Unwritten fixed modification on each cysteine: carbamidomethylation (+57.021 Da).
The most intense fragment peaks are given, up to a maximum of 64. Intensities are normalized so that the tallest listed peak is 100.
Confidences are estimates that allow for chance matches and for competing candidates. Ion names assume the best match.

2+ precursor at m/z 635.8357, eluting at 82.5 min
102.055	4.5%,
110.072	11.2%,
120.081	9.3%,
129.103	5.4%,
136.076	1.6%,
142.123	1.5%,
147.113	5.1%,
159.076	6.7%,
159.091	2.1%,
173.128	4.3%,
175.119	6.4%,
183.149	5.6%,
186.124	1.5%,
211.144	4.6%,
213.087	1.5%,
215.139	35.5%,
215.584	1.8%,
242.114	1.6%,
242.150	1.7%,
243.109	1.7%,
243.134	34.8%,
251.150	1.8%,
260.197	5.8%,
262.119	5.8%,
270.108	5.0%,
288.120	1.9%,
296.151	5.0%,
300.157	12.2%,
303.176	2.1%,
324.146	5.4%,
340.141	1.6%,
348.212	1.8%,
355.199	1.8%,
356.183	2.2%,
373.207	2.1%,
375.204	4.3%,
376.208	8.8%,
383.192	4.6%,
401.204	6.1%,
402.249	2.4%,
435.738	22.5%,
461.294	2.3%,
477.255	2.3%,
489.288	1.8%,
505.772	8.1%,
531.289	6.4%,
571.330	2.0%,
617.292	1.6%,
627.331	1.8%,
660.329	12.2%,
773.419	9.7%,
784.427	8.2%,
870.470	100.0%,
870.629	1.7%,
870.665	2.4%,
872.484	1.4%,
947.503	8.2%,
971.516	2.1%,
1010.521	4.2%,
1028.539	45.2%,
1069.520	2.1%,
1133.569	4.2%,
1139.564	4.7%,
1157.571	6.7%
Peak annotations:
  175.119 y_1 +R
  303.176 y_2 +Q
  402.249 y_3 +V
  531.289 y_4 +E
  660.329 y_5 +E
  773.419 y_6 +L
  870.470 y_7 +P
  435.738 y_7++
  971.516 y_8 +T
  1028.539 y_9 +G
  1157.571 y_10 +E
  243.134 b_2 +IE
  300.157 b_3 +G
  401.204 b_4 +T
  477.255 y_8-H2O++
  1010.521 y_9-H2O
  505.772 y_9-H2O++
  1139.564 y_10-H2O
  383.192 b_4-H2O
  215.139 a_2
  373.207 a_4
  159.076 internal GT
  183.149 internal PL-CO
  211.144 internal PL
  270.108 internal EGT-H2O
  288.120 internal EGT
  102.055 E immonium
Peptide: IEGTPLEEVQR (0.99)
PTMs: none; Theoretical neutral mass: 1269.6565 Da; Mass error: +0.3 ppm; Bond coverage: 10 of 10; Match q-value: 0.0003; Protein's organism: Gallus gallus; Precursor neutral mass: 1269.657 Da; Order taken from the database: none

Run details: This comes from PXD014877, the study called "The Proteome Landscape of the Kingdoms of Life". Experimental condition: organism: Gallus gallus; fraction: high-pH fraction 7. Protein digestion was performed with trypsin. Acquired on Q Exactive with HCD.